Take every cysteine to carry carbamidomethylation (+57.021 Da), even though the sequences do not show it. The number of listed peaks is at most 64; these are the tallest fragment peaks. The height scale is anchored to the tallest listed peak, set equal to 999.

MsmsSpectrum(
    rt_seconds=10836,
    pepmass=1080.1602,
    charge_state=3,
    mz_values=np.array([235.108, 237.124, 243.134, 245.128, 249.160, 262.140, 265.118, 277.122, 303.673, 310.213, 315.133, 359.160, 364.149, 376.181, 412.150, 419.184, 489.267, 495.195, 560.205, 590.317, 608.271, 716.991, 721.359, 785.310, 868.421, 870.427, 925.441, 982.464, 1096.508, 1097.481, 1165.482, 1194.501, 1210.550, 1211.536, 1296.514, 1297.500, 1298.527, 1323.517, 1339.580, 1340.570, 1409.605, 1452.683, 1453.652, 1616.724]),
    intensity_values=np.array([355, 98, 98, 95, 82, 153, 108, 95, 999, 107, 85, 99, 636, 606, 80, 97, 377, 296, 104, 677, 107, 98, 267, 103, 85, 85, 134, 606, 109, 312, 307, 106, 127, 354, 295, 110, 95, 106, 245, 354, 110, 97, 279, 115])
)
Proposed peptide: SFEMLENDAQMILTYLENNGGFMTLNDK [very strong, 99%]
Modifications: none
Formula: C140H216N34O48S3
Mass error: -2.5 ppm
Explained intensity: 61%
From protein: S1 RNA-binding domain-containing protein (IGS65_000640, A0AAX1K3U7)
Taxon: Streptococcus mutans
Order not shown by the fragments: S1-F2, E6-Q10, L13-Y15, D27-K28
Fragment matches:
235.108	b2
237.124	int(TY-CO)
243.134	int(LE)
262.140	y2
265.118	int(TY)
359.160	y3-NH3
364.149	b3
376.181	y3
489.267	y4
495.195	b4
590.317	y5
608.271	b5
721.359	y6
868.421	y7
925.441	y8
982.464	y9
1096.508	y10
1165.482	b10
1210.550	y11
1296.514	b11
1339.580	y12
1409.605	b12
1452.683	y13

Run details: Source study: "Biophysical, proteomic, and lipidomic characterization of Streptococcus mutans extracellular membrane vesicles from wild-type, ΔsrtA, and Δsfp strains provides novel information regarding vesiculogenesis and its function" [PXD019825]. The sample is from Streptococcus mutans serotype C. Conditions of this sample: material: cytoplasmic membrane; medium: Terleckyj defined medium; genotype: wild type. The peptides come from proteins digested with trypsin. Instrument: Q Exactive HF.